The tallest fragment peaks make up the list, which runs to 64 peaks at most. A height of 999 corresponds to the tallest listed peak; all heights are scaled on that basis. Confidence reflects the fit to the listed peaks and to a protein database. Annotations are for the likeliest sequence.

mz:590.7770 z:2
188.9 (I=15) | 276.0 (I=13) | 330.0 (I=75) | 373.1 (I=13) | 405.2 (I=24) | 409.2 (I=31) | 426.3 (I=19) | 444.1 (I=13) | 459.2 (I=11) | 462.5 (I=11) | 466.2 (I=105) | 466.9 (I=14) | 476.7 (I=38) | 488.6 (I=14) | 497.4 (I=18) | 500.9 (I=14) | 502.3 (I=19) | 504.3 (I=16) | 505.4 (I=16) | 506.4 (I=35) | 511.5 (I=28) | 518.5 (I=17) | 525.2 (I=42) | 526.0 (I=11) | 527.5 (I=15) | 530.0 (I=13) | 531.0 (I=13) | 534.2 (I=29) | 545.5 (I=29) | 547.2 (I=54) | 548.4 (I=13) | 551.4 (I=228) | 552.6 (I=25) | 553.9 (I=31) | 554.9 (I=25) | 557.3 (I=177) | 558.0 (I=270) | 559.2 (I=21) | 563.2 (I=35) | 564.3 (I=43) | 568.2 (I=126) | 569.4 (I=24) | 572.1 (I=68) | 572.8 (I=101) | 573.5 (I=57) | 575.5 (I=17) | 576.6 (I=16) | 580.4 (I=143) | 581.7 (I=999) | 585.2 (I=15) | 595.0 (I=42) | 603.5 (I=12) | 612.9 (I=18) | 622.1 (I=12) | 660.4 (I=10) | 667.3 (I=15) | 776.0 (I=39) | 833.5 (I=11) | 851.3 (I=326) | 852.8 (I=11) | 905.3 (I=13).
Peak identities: 405.2 = y3+ +ETR, 568.2 = y4+ +Y, 851.3 = y7+ +PSV, 476.7 = y8++ +T, 534.2 = y9++ +D, 330.0 = b3+ +[+42.0106]-ADT, 409.2 = b4-H2O+, 581.7 = p-H2O++
Candidate peptides:
1. [+42.0106]-ADTPSVYETR (secure)
PTMs: acetylation on the N-terminus
Monoisotopic mass: 1179.5408 Da
Precursor error: -1.1 ppm
Backbone bonds with an ion: 5 of 9
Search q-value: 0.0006
Protein match: Acyl-CoA-binding domain-containing protein 5 (Acbd5, Q5XG73)
Position in protein: 38-47
Species: Mus musculus
Observed mass: 1179.539 Da
Residues whose order the peaks leave open: P4-V6, E8-R10

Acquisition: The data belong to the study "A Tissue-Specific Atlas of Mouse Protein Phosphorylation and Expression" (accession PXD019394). Sample species: Mus musculus. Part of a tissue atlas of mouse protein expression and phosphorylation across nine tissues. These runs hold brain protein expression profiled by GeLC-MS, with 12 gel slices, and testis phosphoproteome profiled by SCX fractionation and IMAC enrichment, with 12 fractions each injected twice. Sample details: run type: fraction series; material: testis; extract: phosphopeptides, SCX-IMAC enrichment; fraction: 3. Cleavage enzyme: trypsin. Spectra were acquired by CID fragmentation; the instrument was LTQ Orbitrap. Fragments were measured at unit resolution, so match them within 0.5 m/z.